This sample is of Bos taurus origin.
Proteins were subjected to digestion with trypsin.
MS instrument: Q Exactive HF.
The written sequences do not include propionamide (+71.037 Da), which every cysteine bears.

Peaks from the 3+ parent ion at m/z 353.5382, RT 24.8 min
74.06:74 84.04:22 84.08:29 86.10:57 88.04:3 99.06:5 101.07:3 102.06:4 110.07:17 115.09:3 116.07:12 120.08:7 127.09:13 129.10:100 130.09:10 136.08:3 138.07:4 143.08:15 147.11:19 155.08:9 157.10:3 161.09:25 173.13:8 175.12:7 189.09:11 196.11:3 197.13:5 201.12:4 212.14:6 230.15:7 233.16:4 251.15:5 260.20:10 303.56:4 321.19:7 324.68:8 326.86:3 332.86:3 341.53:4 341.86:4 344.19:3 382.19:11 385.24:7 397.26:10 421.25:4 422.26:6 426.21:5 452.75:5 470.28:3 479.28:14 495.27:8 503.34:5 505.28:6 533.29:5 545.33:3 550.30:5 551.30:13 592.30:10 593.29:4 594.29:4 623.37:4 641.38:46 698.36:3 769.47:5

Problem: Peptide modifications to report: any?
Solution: No, nothing to report.

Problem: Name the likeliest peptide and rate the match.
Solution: TSTKPFHLK
ID confidence: high, 99%

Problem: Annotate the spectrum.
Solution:
- 147.11: y1
- 74.06: y1++
- 260.20: y2
- 397.26: y3
- 641.38: y5
- 321.19: y5++
- 769.47: y6
- 385.24: y6++
- 479.28: y8++
- 189.09: b2
- 129.10: y1-H2O
- 130.09: y1-NH3
- 470.28: y8-H2O++
- 161.09: a2
- 212.14: int(TK-H2O)
- 230.15: int(TK)
- 251.15: int(HL)
- 382.19: int(PFH)
- 495.27: int(PFHL)
- 84.08: immonium K-NH3
- 86.10: immonium L/I
- 110.07: immonium H
- 120.08: immonium F

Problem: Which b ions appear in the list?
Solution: b2.

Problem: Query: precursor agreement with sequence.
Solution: Computed m/z 353.5380, giving +0.7 ppm error.